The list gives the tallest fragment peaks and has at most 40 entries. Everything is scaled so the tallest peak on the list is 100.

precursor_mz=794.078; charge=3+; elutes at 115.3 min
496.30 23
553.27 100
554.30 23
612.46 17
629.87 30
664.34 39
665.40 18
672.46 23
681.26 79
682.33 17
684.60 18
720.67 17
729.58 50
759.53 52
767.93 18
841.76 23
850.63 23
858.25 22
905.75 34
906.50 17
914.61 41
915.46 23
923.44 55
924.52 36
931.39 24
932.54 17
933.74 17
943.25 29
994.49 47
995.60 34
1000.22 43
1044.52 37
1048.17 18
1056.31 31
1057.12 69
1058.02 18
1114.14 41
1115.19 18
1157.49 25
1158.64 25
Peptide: ER[+10.0083]DVYEELLTQAEIQGNINK[+8.0142] - 99%
Modifications: a heavy SILAC label on R2 and a heavy SILAC label on K20; Chemical formula: C89[13C]12H164N22[15N]6O37; Cleavages seen: 11 of 19; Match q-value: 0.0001; Order not fixed by the main ion series: E1-E7, E13-I14, N19-K20
Assignments:
496.30 23 y4
553.27 100 y5
554.30 23 y5 iso1
612.46 17 y11 2+
629.87 30 b10 2+
664.34 39 unknown
665.40 18 unknown
672.46 23 unknown
681.26 79 y6
682.33 17 y6 iso1
684.60 18 unknown
720.67 17 unknown
729.58 50 b12 2+
759.53 52 unknown
767.93 18 unknown
841.76 23 unknown
850.63 23 b14 2+
858.25 22 unknown
905.75 34 unknown
906.50 17 unknown
914.61 41 b15 2+
915.46 23 unknown
923.44 55 y8
924.52 36 y8 iso1
931.39 24 b7
932.54 17 b7 iso1
933.74 17 unknown
943.25 29 b16 2+
994.49 47 y9
995.60 34 y9 iso1
1000.22 43 b17 2+
1044.52 37 b8
1048.17 18 unknown
1056.31 31 b18 2+
1057.12 69 unknown
1058.02 18 unknown
1114.14 41 unknown
1115.19 18 unknown
1157.49 25 b9
1158.64 25 unknown

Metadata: Source organism: Homo sapiens. Sample conditions: strain: RPE-1; material: cell lysate; extract: GFP nanotrap immunoprecipitation; silac channels: GFP (light), GFP-SNX3 (medium), GFP-SNX12 (heavy). Cleavage enzyme: trypsin. Instrument used: LTQ Orbitrap Velos. Fragmentation used: CID. The fragment scans are low resolution (about ±0.5 m/z).